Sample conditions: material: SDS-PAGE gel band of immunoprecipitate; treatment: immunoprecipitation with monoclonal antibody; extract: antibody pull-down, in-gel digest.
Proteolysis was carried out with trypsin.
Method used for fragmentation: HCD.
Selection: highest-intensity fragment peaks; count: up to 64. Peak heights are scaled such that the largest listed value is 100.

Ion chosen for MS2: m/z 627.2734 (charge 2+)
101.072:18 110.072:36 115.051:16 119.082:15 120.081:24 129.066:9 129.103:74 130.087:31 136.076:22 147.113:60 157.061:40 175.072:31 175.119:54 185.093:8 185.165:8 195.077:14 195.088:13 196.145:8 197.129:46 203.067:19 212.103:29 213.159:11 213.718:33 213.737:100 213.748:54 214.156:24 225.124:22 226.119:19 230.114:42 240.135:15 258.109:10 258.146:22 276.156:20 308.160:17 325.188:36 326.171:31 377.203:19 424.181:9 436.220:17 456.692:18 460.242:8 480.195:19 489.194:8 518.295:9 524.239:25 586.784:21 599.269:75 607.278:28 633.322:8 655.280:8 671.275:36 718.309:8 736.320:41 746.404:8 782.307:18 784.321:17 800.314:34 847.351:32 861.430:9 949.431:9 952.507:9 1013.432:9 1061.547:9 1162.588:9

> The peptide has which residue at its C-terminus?
Lysine, K.

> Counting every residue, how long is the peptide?
10 amino acid residues.

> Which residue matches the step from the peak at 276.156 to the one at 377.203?
The spacing of 101.047 matches threonine (T), whose residue mass is 101.048.

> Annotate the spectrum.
{"147.113": "y1 +K", "276.156": "y2 +E", "377.203": "y3 +T", "524.239": "y4 +M[Oxidation]", "671.275": "y5 +M[Oxidation]", "800.314": "y6 +E", "225.124": "b2 +[Gln->pyro-Glu]-QL", "326.171": "b3 +T", "129.103": "y1-H2O", "130.087": "y1-NH3", "258.146": "y2-H2O", "460.242": "y4-CH4SO", "607.278": "y5-CH4SO", "736.320": "y6-CH4SO", "782.307": "y6-H2O", "308.160": "b3-H2O", "436.220": "b4-H2O", "197.129": "a2", "101.072": "imm(Q)"}

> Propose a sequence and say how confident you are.
[Gln->pyro-Glu]-QLTQEM[Oxidation]M[Oxidation]TEK (confidence 99%)

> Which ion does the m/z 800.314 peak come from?
The ion observed at m/z 800.314 is y6. It represents the last 6 residues (EMMTEK), charge 1+.

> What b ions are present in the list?
b2 and b3.